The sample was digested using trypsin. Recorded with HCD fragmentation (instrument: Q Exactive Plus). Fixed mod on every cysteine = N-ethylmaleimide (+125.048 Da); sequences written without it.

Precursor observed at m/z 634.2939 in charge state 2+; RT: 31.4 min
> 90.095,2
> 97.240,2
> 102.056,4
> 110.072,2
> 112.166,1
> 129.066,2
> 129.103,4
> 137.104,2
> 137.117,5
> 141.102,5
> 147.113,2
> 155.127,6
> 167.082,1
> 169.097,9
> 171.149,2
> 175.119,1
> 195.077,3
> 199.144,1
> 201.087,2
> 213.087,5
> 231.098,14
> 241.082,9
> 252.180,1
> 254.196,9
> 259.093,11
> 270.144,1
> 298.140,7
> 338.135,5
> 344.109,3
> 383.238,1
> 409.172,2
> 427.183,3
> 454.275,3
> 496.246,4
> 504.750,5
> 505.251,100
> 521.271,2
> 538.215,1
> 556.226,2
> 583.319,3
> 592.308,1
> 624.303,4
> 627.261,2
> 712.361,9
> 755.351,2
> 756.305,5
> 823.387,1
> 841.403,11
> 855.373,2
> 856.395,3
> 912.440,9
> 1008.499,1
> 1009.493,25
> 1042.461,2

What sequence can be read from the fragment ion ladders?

For precursor m/z 634.2939 and charge 2+: neutral mass 1266.573 Da.

y series, read from the C-terminus, starting from water plus a proton (19.018):
y1 155.127: +136.109 = K(+8.01)
y2 254.196: +99.069 = V
y3 383.238: +129.042 = E
y4 454.275: +71.037 = A
y5 583.319: +129.044 = E
y6 712.361: +129.042 = E
y7 841.403: +129.042 = E
y8 912.440: +71.037 = A
y9 1009.493: +97.053 = P
The last y ion falls 258.09 short of MH+, which corresponds to maybe E + E

The b-ion series, read from the N-terminus, with a start of 1.007 (one proton):
b2 259.093: +258.086 = maybe E + E
b4 427.183: +168.090 = a gap consistent with A + P
b5 556.226: +129.043 = E

That gives <258.086>PAEEEAEVK[+8.0142]; these steps do not settle the rest.

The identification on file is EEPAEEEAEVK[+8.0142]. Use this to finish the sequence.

- EE: calculated 258.085, observed 258.086
Whole peptide: calculated 1266.571 Da, measured 1266.573.

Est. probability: 0.99
Matched peaks:
ion	m/z
y9++	505.251
y9+	1009.493
a2+	231.098
y7+	841.403
b2+	259.093
y6+	712.361
b2-H2O+	241.082
PA internal	169.097
y2+	254.196
y8+	912.440
EPA internal	298.140
y1+	155.127
b3-H2O+	338.135
y1-H2O+	137.117
PA-CO internal	141.102
y9-H2O++	496.246
a1+	102.056
y5+	583.319
y4+	454.275
b4+	427.183
b4-H2O+	409.172
b5+	556.226
AE internal	201.087
PAEEEA internal	627.261
y7-H2O+	823.387
y3+	383.238
b5-H2O+	538.215